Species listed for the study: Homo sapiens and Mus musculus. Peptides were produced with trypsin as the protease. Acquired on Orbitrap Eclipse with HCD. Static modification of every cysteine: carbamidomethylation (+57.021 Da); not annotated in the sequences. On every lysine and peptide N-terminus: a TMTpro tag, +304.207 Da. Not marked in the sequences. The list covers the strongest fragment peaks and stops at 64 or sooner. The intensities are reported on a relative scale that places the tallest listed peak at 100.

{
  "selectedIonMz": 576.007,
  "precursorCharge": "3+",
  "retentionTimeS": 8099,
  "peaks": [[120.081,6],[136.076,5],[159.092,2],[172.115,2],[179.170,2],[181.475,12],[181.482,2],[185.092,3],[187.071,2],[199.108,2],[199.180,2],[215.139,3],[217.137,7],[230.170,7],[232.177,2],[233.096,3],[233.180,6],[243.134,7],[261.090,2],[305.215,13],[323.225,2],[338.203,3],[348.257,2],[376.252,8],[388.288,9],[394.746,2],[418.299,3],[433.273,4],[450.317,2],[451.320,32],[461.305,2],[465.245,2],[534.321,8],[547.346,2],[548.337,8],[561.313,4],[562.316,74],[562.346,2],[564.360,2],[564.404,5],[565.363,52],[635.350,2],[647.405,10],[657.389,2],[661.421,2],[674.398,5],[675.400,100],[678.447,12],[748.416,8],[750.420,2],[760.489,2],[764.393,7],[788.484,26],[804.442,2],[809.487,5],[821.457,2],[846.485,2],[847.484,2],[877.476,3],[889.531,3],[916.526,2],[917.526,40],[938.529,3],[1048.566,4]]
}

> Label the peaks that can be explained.
int GE: 187.07
int EI-28: 215.14
int EM-28: 233.10
int EI: 243.13
int EM: 261.09
intact tag: 305.22
a1: 348.26
b1: 376.25
b2: 433.27
y1: 451.32
a3: 534.32
y2-17: 548.34
b3: 562.32
y2: 565.36
a4: 647.41
b4-18: 657.39
y3-17: 661.42
b4: 675.40
y3: 678.45
a5: 760.49
b5: 788.48
y4: 809.49
a6: 889.53
b6: 917.53
y5: 938.53
b7: 1048.57

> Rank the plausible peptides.
#1 AGEIIEMINK, 0.99